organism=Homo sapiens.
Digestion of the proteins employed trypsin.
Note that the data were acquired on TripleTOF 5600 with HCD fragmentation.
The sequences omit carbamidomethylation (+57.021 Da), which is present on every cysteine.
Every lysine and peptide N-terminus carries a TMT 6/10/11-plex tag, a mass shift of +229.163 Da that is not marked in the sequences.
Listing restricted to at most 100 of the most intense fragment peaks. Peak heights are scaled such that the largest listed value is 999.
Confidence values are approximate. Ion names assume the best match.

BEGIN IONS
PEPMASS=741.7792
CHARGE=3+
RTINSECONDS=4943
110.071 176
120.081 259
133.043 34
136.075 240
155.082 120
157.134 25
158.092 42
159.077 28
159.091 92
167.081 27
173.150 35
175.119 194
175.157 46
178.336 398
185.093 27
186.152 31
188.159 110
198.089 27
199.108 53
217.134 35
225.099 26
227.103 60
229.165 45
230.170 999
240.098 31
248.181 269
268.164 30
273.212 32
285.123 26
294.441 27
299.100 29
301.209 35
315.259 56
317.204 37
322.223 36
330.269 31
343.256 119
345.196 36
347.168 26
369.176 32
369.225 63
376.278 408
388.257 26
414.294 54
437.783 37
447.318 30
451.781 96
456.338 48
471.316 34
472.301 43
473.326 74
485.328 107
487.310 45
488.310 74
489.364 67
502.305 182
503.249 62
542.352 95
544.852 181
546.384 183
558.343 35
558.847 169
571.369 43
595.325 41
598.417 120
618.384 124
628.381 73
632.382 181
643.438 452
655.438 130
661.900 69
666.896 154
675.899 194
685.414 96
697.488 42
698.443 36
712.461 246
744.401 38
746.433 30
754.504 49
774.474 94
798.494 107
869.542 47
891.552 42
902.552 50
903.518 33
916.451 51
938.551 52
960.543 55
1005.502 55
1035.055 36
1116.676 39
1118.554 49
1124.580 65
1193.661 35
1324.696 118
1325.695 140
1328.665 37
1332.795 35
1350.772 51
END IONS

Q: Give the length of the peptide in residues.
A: It contains 13 residues.

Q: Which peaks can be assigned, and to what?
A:
| m/z | ion |
|---|---|
| 120.081 | imm F |
| 159.091 | imm W |
| 230.170 | intact tag |
| 322.223 | y4^2+ |
| 376.278 | y1 |
| 388.257 | a1 |
| 451.781 | b3^2+ |
| 489.364 | y2 |
| 502.305 | b4^2+ |
| 546.384 | y3 |
| 558.847 | b5^2+ |
| 632.382 | b6^2+ |
| 643.438 | y4 |
| 666.896 | b7-18^2+ |
| 675.899 | b7^2+ |
| 774.474 | y5 |
| 902.552 | b3 |
| 1116.676 | b5 |
| 1332.795 | b7-18 |
| 1350.772 | b7 |

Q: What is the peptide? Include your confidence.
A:
* WKETLFSVMPGLK: 99%